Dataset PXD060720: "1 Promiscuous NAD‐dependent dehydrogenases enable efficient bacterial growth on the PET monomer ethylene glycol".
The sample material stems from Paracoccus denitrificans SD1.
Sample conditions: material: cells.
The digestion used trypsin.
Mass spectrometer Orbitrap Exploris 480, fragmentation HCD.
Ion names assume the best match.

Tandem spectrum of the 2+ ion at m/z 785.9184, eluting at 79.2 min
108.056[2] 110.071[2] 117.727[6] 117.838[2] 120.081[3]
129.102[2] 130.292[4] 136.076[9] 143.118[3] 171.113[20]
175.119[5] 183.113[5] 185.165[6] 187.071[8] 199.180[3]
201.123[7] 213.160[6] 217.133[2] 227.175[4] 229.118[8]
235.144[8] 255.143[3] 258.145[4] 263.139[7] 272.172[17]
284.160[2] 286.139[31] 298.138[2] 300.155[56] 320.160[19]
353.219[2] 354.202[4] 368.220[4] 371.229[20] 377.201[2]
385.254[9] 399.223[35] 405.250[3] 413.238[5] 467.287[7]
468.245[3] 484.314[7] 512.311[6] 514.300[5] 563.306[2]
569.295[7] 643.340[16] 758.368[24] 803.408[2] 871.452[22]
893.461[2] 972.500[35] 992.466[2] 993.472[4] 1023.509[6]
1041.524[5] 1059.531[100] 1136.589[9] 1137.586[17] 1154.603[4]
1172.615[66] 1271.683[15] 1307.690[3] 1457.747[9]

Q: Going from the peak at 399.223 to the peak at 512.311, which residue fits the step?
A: The match is leucine or isoleucine (L/I): gap 113.088, residue mass 113.084.

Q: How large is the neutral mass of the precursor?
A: Evaluating 2 × (m/z − 1.00728) gives 1569.822 Da.

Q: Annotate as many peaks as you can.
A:
- y1 +R, 175.119
- y2 +P, 272.172
- y3 +L, 385.254
- y4 +E, 514.300
- y5 +E, 643.340
- y6 +D, 758.368
- y7 +L, 871.452
- y8 +T, 972.500
- y9 +S, 1059.531
- y10 +L, 1172.615
- y11 +V, 1271.683
- y13 +GE, 1457.747
- b2 +IG, 171.113
- b3 +E, 300.155
- b4 +V, 399.223
- b5 +L, 512.311
- y2-17, 255.143
- y9-18, 1041.524
- y10-18, 1154.603
- a2, 143.118
- a4, 371.229
- a5, 484.314
- LS-18 internal, 183.113
- VL-28 internal, 185.165
- GE internal, 187.071
- LS internal, 201.123
- VL internal, 213.160
- EV internal, 229.118
- GEV internal, 286.139

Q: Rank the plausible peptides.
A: IGEVLSTLDEELPR
Conf.: 99%

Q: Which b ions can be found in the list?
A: b2, b3, b4 and b5.

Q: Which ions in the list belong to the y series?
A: y1, y2, y3, y4, y5, y6, y7, y8, y9, y10, y11 and y13.

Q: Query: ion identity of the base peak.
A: The peak at m/z 1059.531 belongs to y9, i.e. the last 9 residues (STLDEELPR), charge 1+.